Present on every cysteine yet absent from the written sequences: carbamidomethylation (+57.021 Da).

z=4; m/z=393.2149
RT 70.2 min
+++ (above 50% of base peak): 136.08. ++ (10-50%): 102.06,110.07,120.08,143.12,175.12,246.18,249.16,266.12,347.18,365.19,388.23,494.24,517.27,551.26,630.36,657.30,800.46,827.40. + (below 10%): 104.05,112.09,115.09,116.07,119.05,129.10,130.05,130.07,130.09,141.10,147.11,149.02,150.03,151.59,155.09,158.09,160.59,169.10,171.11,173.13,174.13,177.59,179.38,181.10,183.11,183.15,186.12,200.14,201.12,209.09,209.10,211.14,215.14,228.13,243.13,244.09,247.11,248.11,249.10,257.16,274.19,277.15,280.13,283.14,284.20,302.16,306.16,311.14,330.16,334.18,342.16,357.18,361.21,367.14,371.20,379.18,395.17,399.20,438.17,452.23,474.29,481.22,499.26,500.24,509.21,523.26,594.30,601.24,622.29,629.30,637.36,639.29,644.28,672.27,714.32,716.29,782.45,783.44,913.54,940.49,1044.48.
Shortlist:
1. HQVEYLGLLENVR - very high
PTMs: none
Elemental formula: C70H112N20O21
Calculated monoisotopic mass: 1568.8311 Da
Mass error: -0.4 ppm
From protein: Unconventional myosin-Id (MYO1D, O94832)
Protein positions: 608-620
Annotation:
102.06 imm(E)
110.07 imm(H)
112.09 imm(R-NH3)
136.08 imm(Y)
143.12 internal LG-CO
158.09 y_1-NH3
171.11 internal LG
175.12 y_1
200.14 internal QV-CO
215.14 internal LE-CO
228.13 internal QV
243.13 internal LE
244.09 internal EN
248.11 b_2-H2O
249.10 b_2-NH3
249.16 internal YL-CO
257.16 y_2-NH3
266.12 b_2
274.19 y_2
277.15 internal YL
284.20 internal LGL
334.18 internal YLG
347.18 b_3-H2O
357.18 internal QVE
365.19 b_3
371.20 y_3-NH3
388.23 y_3
494.24 b_4
499.26 y_4-H2O
500.24 y_4-NH3
517.27 y_4
629.30 a_5
630.36 y_5
639.29 b_5-H2O
657.30 b_5
782.45 y_7-H2O
783.44 y_7-NH3
800.46 y_7
827.40 b_7
913.54 y_8
940.49 b_8

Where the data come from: Sample from Homo sapiens. The sample: material: kidney tissue; method: LC-MS/MS, Q Exactive HF. Digestion of the proteins employed trypsin. The experiment used HCD for fragmentation.